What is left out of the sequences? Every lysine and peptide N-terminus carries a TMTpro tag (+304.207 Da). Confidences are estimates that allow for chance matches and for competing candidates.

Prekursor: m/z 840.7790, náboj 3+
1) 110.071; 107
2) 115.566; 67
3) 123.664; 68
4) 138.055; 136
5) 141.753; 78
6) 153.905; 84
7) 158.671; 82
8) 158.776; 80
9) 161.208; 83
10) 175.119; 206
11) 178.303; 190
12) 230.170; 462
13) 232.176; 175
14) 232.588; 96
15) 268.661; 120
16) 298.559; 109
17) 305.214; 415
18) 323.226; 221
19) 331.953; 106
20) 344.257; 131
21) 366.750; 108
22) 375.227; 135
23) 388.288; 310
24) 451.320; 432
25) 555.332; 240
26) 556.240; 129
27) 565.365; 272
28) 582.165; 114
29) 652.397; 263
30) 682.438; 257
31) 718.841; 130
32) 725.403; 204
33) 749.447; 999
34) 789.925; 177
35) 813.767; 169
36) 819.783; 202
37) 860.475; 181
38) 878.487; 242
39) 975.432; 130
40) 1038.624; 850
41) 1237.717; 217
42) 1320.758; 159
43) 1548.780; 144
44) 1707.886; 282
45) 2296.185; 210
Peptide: KWDAQM(ox)EEEPSNK (confident)
Formula: C91[13C]21H177N21[15N]6O35S
Error: +0.2 ppm
Share of listed intensity explained: 49%
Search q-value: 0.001
Species: Mus musculus
Neutral mass: 2519.315 Da
Stretches of unproven order: K1-D3, M6-E8
Annotation:
1) 110.071; 107 none
2) 115.566; 67 none
3) 123.664; 68 none
4) 138.055; 136 none
5) 141.753; 78 none
6) 153.905; 84 none
7) 158.671; 82 none
8) 158.776; 80 none
9) 161.208; 83 none
10) 175.119; 206 none
11) 178.303; 190 none
12) 230.170; 462 none
13) 232.176; 175 none
14) 232.588; 96 none
15) 268.661; 120 none
16) 298.559; 109 none
17) 305.214; 415 tag ion
18) 323.226; 221 none
19) 331.953; 106 none
20) 344.257; 131 none
21) 366.750; 108 none
22) 375.227; 135 y4²⁺
23) 388.288; 310 none
24) 451.320; 432 y1
25) 555.332; 240 b4²⁺
26) 556.240; 129 none
27) 565.365; 272 y2
28) 582.165; 114 none
29) 652.397; 263 y3
30) 682.438; 257 none
31) 718.841; 130 none
32) 725.403; 204 none
33) 749.447; 999 y4
34) 789.925; 177 none
35) 813.767; 169 none
36) 819.783; 202 none
37) 860.475; 181 y5-H2O
38) 878.487; 242 y5
39) 975.432; 130 none
40) 1038.624; 850 b3
41) 1237.717; 217 b5
42) 1320.758; 159 b6-CH4SO
43) 1548.780; 144 none
44) 1707.886; 282 b9-CH4SO
45) 2296.185; 210 none

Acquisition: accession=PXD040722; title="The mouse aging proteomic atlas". Organism of origin: Mus musculus. The sample: strain: C57BL/6J; genotype: wild type; mixed in run: ages 6, 15, 24 and 30 months. Enzyme: trypsin. Instrument of acquisition: Orbitrap Fusion Lumos.